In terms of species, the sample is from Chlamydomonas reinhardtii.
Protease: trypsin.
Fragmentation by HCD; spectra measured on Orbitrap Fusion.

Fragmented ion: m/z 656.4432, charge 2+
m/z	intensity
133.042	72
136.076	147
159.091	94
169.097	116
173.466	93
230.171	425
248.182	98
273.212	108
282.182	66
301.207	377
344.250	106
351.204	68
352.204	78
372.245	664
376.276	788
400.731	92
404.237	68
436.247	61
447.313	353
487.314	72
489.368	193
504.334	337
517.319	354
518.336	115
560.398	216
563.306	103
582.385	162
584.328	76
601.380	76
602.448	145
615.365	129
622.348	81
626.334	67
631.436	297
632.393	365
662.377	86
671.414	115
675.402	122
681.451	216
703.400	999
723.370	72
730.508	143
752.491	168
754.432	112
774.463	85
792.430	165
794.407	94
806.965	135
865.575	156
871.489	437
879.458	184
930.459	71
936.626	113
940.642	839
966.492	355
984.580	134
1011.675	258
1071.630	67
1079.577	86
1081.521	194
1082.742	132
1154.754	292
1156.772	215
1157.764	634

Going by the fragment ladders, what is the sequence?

For the precursor at m/z 656.4432 in charge state 2+, the neutral mass is 1310.872 Da.

Reading the y ions from the C-terminus, with water plus a proton (19.018) as the start:
y1 376.276: +357.258 = K(+229.16)
y2 447.313: +71.037 = A
y3 560.398: +113.085 = L/I
y4 631.436: +71.038 = A
y5 730.508: +99.072 = V
y7 940.642: +210.134 = a gap that fits L/I + P (order open)
y8 1011.675: +71.033 = A
Last y ion to whole peptide (MH+): 300.20 = A with the terminal +229.16

b ions read from the N-terminal end; the starting point is a proton (1.007):
b1 301.207: +300.200 = A with the terminal +229.16
b2 372.245: +71.038 = A
b4 582.385: +210.140 = a gap that fits L/I + P (order open)
b5 681.451: +99.066 = V
b6 752.491: +71.040 = A
b7 865.575: +113.084 = L/I
Step from the final b ion to the whole peptide (MH+ - H2O): 428.29 = a gap that fits A + K(+229.16) (order open)

These steps get as far as [+229.1629]-AA{210.140}VALAK[+229.1629], leaving the gaps open. Each L may be isoleucine.

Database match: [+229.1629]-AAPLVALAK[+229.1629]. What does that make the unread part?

PL accounts for the 210.140 gap (calc. 210.137).
Whole peptide: calculated 1310.869 Da, measured 1310.872.

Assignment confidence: 99%
Assigned peaks: 230.17 [whole tag], 273.21 [a1], 282.18 [int. APL], 301.21 [b1], 344.25 [a2], 372.25 [b2], 376.28 [y1], 447.31 [y2], 560.40 [y3], 582.39 [b4], 631.44 [y4], 681.45 [b5], 730.51 [y5], 752.49 [b6], 865.58 [b7], 940.64 [y7], 1011.68 [y8]